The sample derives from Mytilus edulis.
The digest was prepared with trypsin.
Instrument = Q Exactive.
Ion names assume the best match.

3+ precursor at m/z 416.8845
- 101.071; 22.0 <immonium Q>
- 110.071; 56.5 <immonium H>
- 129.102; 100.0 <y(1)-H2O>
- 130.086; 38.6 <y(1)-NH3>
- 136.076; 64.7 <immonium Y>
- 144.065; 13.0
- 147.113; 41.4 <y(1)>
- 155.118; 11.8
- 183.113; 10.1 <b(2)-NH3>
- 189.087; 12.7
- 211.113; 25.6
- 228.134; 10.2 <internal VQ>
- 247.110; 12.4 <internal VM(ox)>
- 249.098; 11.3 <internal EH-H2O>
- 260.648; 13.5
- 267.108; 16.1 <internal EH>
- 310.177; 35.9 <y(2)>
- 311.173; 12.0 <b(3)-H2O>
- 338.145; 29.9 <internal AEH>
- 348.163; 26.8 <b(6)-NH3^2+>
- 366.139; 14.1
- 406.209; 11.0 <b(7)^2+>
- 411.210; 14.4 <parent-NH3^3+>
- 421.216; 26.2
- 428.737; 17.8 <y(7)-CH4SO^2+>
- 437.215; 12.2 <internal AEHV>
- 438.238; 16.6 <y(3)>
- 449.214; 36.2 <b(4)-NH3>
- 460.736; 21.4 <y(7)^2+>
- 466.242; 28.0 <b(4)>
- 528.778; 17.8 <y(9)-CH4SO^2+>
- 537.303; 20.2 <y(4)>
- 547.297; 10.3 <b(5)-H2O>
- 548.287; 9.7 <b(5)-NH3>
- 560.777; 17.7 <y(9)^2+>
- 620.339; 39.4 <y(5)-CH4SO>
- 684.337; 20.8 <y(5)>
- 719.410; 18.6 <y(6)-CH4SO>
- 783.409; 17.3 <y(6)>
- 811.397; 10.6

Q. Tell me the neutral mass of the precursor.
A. That works out to 1247.632 Da: (m/z − 1.00728) × 3.

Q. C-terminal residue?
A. Lysine [K].

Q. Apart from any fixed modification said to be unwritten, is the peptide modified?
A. Yes, it carries oxidation on M6.

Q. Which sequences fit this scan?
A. KAEHVM(ox)VQYK
Match confidence: high
Other candidates: none

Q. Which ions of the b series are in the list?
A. b4 and b7.

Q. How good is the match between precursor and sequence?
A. Referenced to the computed m/z of 416.8850, the error is -1.3 ppm.